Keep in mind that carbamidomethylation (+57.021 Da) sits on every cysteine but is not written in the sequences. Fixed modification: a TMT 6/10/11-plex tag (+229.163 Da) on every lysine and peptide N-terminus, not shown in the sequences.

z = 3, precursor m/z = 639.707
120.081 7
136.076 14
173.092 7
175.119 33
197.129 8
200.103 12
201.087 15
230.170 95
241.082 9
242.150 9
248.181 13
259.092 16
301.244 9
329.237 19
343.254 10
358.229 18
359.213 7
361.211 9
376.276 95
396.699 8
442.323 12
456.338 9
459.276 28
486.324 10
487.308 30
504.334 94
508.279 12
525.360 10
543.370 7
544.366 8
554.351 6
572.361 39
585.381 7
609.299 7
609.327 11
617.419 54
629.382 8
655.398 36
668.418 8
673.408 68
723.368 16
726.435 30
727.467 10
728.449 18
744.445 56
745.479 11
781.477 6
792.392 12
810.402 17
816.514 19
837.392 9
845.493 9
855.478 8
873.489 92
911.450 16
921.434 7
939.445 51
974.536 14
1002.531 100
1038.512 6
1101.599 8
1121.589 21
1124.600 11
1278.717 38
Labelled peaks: 173.092 internal-TA, 200.103 internal-AQ, 201.087 internal-AE, 230.170 tag ion, 241.082 internal-EE-H2O, 242.150 internal-QL, 259.092 internal-EE, 358.229 b1, 376.276 y1, 459.276 b2, 486.324 y2-H2O, 487.308 y2-NH3, 504.334 y2, 544.366 a3, 554.351 b3-H2O, 572.361 b3, 617.419 y3, 655.398 b4-H2O, 673.408 b4, 726.435 b5-H2O, 727.467 y4-H2O, 728.449 y4-NH3, 744.445 b5, 745.479 y4, 816.514 y5, 845.493 a6, 855.478 b6-H2O, 873.489 b6, 974.536 a7, 1002.531 b7, 1101.599 b8
Ranking:
1) QTLTAEEVAQLQK (confidence 99%)
PTMs: only the fixed ones; Elemental formula: C78[13C]8H147N19[15N]2O27; Monoisotopic mass: 1916.0984 Da; Intensity explained: 70%; Bonds covered: 12 of 12; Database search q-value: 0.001; Measured neutral mass: 1916.099 Da; Order not fixed by the main ion series: none

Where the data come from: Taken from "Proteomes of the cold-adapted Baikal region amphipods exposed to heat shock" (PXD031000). Sample conditions: organism: Eulimnogammarus cyaneus; material: whole body; mixed conditions: heat shock (24.6 °C, 24 h), control 6 °C before and after exposition, pooled reference. The protein sample was treated with trypsin for digestion. The measurements were made on Q Exactive. Fragment m/z values are singly charged equivalents where a charge could be assigned, and as recorded otherwise.